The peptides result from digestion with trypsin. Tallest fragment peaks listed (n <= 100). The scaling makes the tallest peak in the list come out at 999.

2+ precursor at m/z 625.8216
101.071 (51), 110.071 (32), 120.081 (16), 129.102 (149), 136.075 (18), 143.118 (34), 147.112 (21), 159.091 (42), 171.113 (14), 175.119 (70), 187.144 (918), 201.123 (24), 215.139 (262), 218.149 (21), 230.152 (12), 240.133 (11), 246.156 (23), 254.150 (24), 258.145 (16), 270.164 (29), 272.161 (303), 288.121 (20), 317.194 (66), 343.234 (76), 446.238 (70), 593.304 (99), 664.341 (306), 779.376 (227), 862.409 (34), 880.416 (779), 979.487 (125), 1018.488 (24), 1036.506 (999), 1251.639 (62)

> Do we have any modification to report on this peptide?
No modifications to list.

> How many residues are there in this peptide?
The peptide is 12 residues long.

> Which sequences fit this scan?
TLGVTDAFEAAR (confidence 0.99)

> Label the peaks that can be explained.
  120.081 imm(F)
  143.118 internal-LG-CO
  171.113 internal-LG
  175.119 y1
  187.144 a2
  201.123 internal-VT
  215.139 b2
  240.133 internal-GVT-H2O
  246.156 y2
  254.150 b3-H2O
  258.145 internal-GVT
  272.161 b3
  288.121 internal-TDA
  317.194 y3
  446.238 y4
  593.304 y5
  664.341 y6
  779.376 y7
  862.409 y8-H2O
  880.416 y8
  979.487 y9
  1018.488 y10-H2O
  1036.506 y10

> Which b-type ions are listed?
b2 and b3.

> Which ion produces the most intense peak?
The signal at m/z 1036.506 is annotated y10: the last 10 residues (GVTDAFEAAR), charge 1+.

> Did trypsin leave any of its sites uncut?
None.